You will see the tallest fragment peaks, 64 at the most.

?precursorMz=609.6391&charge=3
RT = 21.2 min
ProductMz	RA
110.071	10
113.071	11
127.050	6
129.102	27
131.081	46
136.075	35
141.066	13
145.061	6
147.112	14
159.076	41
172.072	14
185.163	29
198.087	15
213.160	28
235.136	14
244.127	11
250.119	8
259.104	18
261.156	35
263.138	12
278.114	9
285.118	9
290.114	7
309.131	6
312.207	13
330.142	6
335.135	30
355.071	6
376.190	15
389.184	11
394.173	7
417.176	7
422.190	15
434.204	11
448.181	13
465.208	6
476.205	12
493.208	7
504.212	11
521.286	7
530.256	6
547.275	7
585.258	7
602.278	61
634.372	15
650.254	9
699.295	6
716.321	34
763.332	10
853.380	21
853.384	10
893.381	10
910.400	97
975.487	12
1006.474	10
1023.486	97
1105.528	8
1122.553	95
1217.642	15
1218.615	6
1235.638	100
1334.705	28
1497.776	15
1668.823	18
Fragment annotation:
y1 +K	147.112
y2 +N	261.156
y2^2	131.081
y5 +PED	602.278
y6 +N	716.321
y7 +H	853.380
y8 +G	910.400
y9 +I	1023.486
y10 +V	1122.553
y11 +I	1235.638
y12 +V	1334.705
y13 +Y	1497.776
y15 +GN	1668.823
b2 +AS	159.076
b4 +GN	330.142
b5 +Y	493.208
y1-18	129.102
y2-17	244.127
y6-17	699.295
y8-17	893.381
y10-17	1105.528
y11-17	1218.615
b2-18	141.066
b3-18	198.087
a5	465.208
SG-18 internal	127.050
SG internal	145.061
GN internal	172.072
VI internal	213.160
NY-28 internal	250.119
SGN internal	259.104
YV internal	263.138
NY internal	278.114
GHN internal	309.131
GNY internal	335.135
GNYV internal	434.204
imm H	110.071
imm Y	136.075
Possible peptides:
#1 ASGNYVIVIGHNPEDNK, probability 99%
Modified residues: none | Precursor mass error: -0.2 ppm | Intensity explained: 78% | Measured neutral mass: 1825.895 Da | Order taken from the database: A1-S2, G3-N4, P13-D15

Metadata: The digesting enzyme was trypsin.